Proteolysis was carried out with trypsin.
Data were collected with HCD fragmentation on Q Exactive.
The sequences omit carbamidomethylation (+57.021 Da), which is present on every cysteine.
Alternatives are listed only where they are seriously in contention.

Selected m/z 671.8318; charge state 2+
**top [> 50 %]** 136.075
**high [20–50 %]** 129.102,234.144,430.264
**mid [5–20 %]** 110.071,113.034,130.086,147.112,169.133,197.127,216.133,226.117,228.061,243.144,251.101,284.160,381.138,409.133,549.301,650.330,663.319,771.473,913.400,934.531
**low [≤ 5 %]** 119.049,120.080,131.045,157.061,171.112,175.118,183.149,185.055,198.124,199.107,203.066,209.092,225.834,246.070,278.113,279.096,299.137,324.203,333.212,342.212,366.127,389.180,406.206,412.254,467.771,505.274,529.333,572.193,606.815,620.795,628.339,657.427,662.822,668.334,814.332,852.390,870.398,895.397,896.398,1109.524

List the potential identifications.
[Carbamyl]-SDYYNKVPVSK, probability 90%

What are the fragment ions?
| m/z | ion |
|---|---|
| 147.112 | y1 |
| 234.144 | y2 |
| 333.212 | y3 |
| 430.264 | y4 |
| 529.333 | y5 |
| 657.427 | y6 |
| 771.473 | y7 |
| 934.531 | y8 |
| 467.771 | y8²⁺ |
| 549.301 | y9²⁺ |
| 606.815 | y10²⁺ |
| 131.045 | b1 |
| 246.070 | b2 |
| 409.133 | b3 |
| 572.193 | b4 |
| 814.332 | b6 |
| 913.400 | b7 |
| 1109.524 | b9 |
| 129.102 | y1-H2O |
| 130.086 | y1-NH3 |
| 216.133 | y2-H2O |
| 412.254 | y4-H2O |
| 228.061 | b2-H2O |
| 895.397 | b7-H2O |
| 381.138 | a3 |
| 662.822 | prec-H2O²⁺ |
| 663.319 | prec-NH3²⁺ |
| 169.133 | int(VP-CO) |
| 197.127 | int(VP) |
| 243.144 | int(NK) |
| 251.101 | int(DY-CO) |
| 278.113 | int(YN) |
| 279.096 | int(DY) |
| 284.160 | int(PVS) |
| 342.212 | int(NKV) |
| 406.206 | int(YNK) |
| 505.274 | int(YNKV) |
| 136.075 | immonium Y |
| 896.398 | b7-H2O+i |